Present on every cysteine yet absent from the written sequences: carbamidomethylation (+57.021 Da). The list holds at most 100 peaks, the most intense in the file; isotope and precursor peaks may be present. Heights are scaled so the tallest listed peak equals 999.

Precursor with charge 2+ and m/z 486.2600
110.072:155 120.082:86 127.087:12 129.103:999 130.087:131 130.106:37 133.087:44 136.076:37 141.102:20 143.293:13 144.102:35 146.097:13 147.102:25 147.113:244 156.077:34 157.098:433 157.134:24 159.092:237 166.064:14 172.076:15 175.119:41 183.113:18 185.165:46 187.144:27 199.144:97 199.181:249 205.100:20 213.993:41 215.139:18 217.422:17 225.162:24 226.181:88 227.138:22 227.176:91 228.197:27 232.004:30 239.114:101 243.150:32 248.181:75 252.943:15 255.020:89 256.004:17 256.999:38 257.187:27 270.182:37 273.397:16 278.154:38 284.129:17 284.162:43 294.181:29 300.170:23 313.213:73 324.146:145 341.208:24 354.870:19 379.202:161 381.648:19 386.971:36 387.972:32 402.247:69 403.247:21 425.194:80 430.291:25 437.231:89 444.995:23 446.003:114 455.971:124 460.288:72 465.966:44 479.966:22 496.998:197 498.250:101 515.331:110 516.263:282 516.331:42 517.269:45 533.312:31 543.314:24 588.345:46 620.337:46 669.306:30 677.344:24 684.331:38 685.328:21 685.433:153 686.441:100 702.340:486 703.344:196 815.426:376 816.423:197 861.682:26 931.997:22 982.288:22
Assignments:
147.113 → y1 +K
278.154 → y2 +M
379.202 → y3 +T
516.263 → y4 +H
702.340 → y5 +W
815.426 → y6 +L
157.098 → b1 +[Carbamyl]-I
270.182 → b2 +L
130.087 → y1-NH3
498.250 → y4-H2O
684.331 → y5-H2O
129.103 → a1
239.114 → int(HT)
300.170 → int(LW)
324.146 → int(WH)
425.194 → int(WHT)
437.231 → int(LWH)
110.072 → immonium H
159.092 → immonium W
130.106 → a1 13C
517.269 → y4 13C
703.344 → y5 13C
816.423 → y6 13C
Plausible peptides:
- [Carbamyl]-ILWHTMK, 99%
Molecular formula: C45H70N12O10S
Mass error: -0.4 ppm
Cleavages seen: 6 of 6
Taxon: Homo sapiens
Order taken from the database: none

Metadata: The specimen is from Homo sapiens. Recorded for this sample: strain: HEK293T; material: cells; method: Q Exactive, data-dependent MS/MS. The peptides come from proteins digested with trypsin. Acquired with HCD fragmentation.